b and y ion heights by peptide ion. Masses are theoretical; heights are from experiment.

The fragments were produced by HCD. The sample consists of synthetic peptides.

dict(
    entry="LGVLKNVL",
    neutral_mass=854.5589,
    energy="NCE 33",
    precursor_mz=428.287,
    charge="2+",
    ions=[(132.102,81,"y1"),(171.113,65,"b2"),(231.170,12,"y2"),(270.181,47,"b3"),(345.213,17,"y3"),(383.265,8,"b4"),(473.308,100,"y4"),(586.392,86,"y5"),(625.403,34,"b6"),(685.461,16,"y6"),(724.472,37,"b7"),(742.482,85,"y7")]
)

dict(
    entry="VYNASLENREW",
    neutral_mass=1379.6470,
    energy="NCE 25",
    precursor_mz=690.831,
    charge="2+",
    ions=[(205.097,9,"y1"),(263.139,40,"b2"),(334.140,2,"y2"),(377.182,38,"b3"),(448.219,18,"b4"),(490.241,9,"y3"),(524.265,1,"b9^2"),(535.251,6,"b5"),(559.765,12,"y9^2"),(588.786,6,"b10^2"),(604.284,26,"y4"),(641.297,11,"y10^2"),(648.335,3,"b6"),(733.326,52,"y5"),(777.378,3,"b7"),(846.410,44,"y6"),(933.442,100,"y7"),(1004.480,49,"y8"),(1047.522,6,"b9"),(1118.522,95,"y9"),(1176.564,13,"b10"),(1281.586,9,"y10")]
)

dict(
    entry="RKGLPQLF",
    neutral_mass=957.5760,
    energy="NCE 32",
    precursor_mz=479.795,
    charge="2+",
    ions=[(166.086,49,"y1"),(276.684,8,"b5^2"),(279.170,28,"y2"),(285.203,19,"b2"),(340.714,64,"b6^2"),(397.256,47,"b7^2"),(455.309,39,"b4"),(504.282,12,"y4"),(680.420,100,"b6"),(793.504,15,"b7")]
)

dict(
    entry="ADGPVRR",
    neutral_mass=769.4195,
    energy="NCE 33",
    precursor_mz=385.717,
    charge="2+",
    ions=[(175.119,19,"y1"),(187.071,5,"b2"),(264.174,4,"y4^2"),(292.685,100,"y5^2"),(350.198,3,"y6^2"),(584.363,3,"y5"),(596.315,1,"b6")]
)

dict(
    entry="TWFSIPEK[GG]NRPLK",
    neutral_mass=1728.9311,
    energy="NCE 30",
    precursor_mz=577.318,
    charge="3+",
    ions=[(147.113,6,"y1"),(288.134,33,"b2"),(357.250,2,"y3"),(435.203,2,"b3"),(435.269,1,"y6^2"),(499.791,1,"y7^2"),(513.351,1,"y4"),(548.317,100,"y8^2"),(604.859,13,"y9^2"),(627.394,3,"y5"),(648.375,23,"y10^2"),(721.909,82,"y11^2"),(814.949,4,"y12^2"),(869.532,3,"y6"),(998.574,2,"y7"),(1095.627,31,"y8")]
)

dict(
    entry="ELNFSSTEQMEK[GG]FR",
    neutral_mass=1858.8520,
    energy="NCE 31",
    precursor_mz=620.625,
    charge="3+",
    ions=[(175.119,25,"y1"),(243.134,19,"b2"),(282.666,3,"y3^2"),(322.187,40,"y2"),(357.177,13,"b3"),(412.708,10,"y5^2"),(476.737,8,"y6^2"),(504.245,8,"b4"),(541.258,5,"y7^2"),(564.325,50,"y3"),(591.782,19,"y8^2"),(635.298,26,"y9^2"),(678.814,44,"y10^2"),(693.368,100,"y4"),(809.370,12,"y12^2"),(824.408,100,"y5"),(952.467,73,"y6"),(1081.510,34,"y7"),(1182.557,17,"y8"),(1269.589,15,"y9"),(1356.621,19,"y10")]
)

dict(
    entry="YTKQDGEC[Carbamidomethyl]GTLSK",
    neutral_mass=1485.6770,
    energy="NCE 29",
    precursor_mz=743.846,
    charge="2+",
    ions=[(147.113,11,"y1"),(234.145,30,"y2"),(265.118,13,"b2"),(347.229,12,"y3"),(393.213,8,"b3"),(448.277,5,"y4"),(505.298,9,"y5"),(521.272,21,"b4"),(611.790,100,"y11^2"),(636.299,16,"b5"),(662.314,41,"y12^2"),(665.329,20,"y6"),(670.793,3,"b12^2"),(794.371,5,"y7"),(822.363,5,"b7"),(851.393,42,"y8"),(966.420,58,"y9"),(982.393,3,"b8"),(1094.478,53,"y10"),(1140.463,5,"b10"),(1222.573,21,"y11"),(1253.547,5,"b11"),(1323.621,3,"y12"),(1340.579,4,"b12")]
)

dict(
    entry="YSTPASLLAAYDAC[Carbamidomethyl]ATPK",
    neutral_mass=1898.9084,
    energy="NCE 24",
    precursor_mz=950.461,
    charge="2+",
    ions=[(244.166,21,"y2"),(345.213,8,"y3"),(416.250,4,"y4"),(576.281,3,"y5"),(607.272,4,"b6"),(647.318,7,"y6"),(720.356,5,"b7"),(762.345,21,"y7"),(774.890,74,"y15^2"),(825.414,15,"y16^2"),(833.440,9,"b8"),(904.477,6,"b9"),(925.408,50,"y8"),(975.515,4,"b10"),(996.445,66,"y9"),(1067.483,100,"y10"),(1180.567,59,"y11"),(1253.605,4,"b12"),(1293.651,17,"y12"),(1380.683,20,"y13"),(1451.720,6,"y14"),(1548.773,19,"y15")]
)

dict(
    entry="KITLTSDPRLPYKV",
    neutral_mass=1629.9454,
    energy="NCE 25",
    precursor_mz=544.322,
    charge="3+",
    ions=[(246.181,1,"y2"),(436.771,100,"y7^2"),(693.393,4,"b12^2"),(695.390,5,"y12^2"),(751.932,2,"y13^2"),(757.440,1,"b13^2"),(759.425,27,"b7")]
)

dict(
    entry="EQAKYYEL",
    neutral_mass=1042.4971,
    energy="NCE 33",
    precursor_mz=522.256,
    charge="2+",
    ions=[(132.102,100,"y1"),(258.108,15,"b2"),(261.145,7,"y2"),(329.146,5,"b3"),(424.208,4,"y3"),(457.241,4,"b4"),(587.271,3,"y4"),(620.304,11,"b5"),(715.366,15,"y5"),(783.367,10,"b6"),(786.403,31,"y6"),(912.410,7,"b7")]
)

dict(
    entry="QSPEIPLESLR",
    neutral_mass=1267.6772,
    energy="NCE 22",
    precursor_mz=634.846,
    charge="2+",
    ions=[(216.098,23,"b2"),(357.711,6,"y6^2"),(375.235,3,"y3"),(414.253,1,"y7^2"),(527.301,82,"y9^2"),(555.277,9,"b5"),(570.817,4,"y10^2"),(714.414,100,"y6"),(827.499,7,"y7"),(956.541,1,"y8"),(1053.594,47,"y9"),(1140.626,1,"y10")]
)

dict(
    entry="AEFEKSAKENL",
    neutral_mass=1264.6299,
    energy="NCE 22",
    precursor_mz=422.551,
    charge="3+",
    ions=[(132.102,8,"y1"),(201.087,37,"b2"),(348.155,2,"b3"),(395.227,6,"y7^2"),(459.748,6,"y8^2"),(503.282,2,"y4"),(533.282,100,"y9^2"),(567.775,12,"b10^2"),(574.320,3,"y5"),(597.804,23,"y10^2"),(661.352,8,"y6"),(789.446,4,"y7")]
)

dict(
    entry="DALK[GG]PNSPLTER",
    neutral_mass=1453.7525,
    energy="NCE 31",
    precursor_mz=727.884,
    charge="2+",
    ions=[(175.119,2,"y1"),(187.071,4,"b2"),(300.155,6,"b3"),(542.293,10,"b4"),(578.309,13,"y9^2"),(615.346,3,"y5"),(634.852,1,"y10^2"),(702.378,2,"y6"),(816.421,3,"y7"),(913.474,100,"y8"),(1155.612,4,"y9")]
)